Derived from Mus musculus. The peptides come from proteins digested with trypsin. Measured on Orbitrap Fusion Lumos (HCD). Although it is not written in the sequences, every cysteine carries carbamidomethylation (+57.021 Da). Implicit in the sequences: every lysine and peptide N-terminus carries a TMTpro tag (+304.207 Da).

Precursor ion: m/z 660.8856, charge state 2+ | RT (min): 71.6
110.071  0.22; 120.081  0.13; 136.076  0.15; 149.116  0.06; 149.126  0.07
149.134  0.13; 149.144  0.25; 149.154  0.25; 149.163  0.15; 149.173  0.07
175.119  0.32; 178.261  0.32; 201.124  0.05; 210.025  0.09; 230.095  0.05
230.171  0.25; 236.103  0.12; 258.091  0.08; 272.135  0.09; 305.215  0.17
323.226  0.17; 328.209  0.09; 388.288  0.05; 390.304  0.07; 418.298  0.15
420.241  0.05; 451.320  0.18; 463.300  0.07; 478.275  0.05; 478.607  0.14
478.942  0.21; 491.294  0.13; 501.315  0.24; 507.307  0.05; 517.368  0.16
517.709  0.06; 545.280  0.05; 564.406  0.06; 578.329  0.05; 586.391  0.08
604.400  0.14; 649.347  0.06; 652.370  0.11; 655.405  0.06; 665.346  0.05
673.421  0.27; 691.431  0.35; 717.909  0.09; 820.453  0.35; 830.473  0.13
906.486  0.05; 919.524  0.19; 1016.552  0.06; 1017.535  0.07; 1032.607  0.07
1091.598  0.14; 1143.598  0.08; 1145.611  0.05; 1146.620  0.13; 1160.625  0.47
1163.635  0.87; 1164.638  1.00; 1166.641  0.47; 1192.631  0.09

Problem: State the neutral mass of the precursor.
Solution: Computed: 1319.757 Da. Method: (m/z − 1.00728) × 2.

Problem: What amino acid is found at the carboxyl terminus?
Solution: R, arginine.

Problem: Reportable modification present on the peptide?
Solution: None to report.

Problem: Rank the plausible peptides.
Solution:
1) WSLEVLNR: secure, 99%

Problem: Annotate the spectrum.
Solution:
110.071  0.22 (?); 120.081  0.13 (?); 136.076  0.15 (?); 149.116  0.06 (?); 149.126  0.07 (?)
149.134  0.13 (?); 149.144  0.25 (?); 149.154  0.25 (?); 149.163  0.15 (?); 149.173  0.07 (?)
175.119  0.32 (y1); 178.261  0.32 (?); 201.124  0.05 (?); 210.025  0.09 (?); 230.095  0.05 (?)
230.171  0.25 (?); 236.103  0.12 (?); 258.091  0.08 (?); 272.135  0.09 (y2-NH3); 305.215  0.17 (tag ion)
323.226  0.17 (?); 328.209  0.09 (?); 388.288  0.05 (?); 390.304  0.07 (?); 418.298  0.15 (?)
420.241  0.05 (?); 451.320  0.18 (?); 463.300  0.07 (a1); 478.275  0.05 (?); 478.607  0.14 (?)
478.942  0.21 (?); 491.294  0.13 (b1); 501.315  0.24 (y4); 507.307  0.05 (?); 517.368  0.16 (?)
517.709  0.06 (?); 545.280  0.05 (?); 564.406  0.06 (?); 578.329  0.05 (b2); 586.391  0.08 (?)
604.400  0.14 (?); 649.347  0.06 (?); 652.370  0.11 (parent-NH3++); 655.405  0.06 (?); 665.346  0.05 (?)
673.421  0.27 (?); 691.431  0.35 (?); 717.909  0.09 (?); 820.453  0.35 (b4); 830.473  0.13 (y7)
906.486  0.05 (?); 919.524  0.19 (b5); 1016.552  0.06 (?); 1017.535  0.07 (?); 1032.607  0.07 (b6)
1091.598  0.14 (?); 1143.598  0.08 (?); 1145.611  0.05 (?); 1146.620  0.13 (?); 1160.625  0.47 (?)
1163.635  0.87 (?); 1164.638  1.00 (?); 1166.641  0.47 (?); 1192.631  0.09 (?)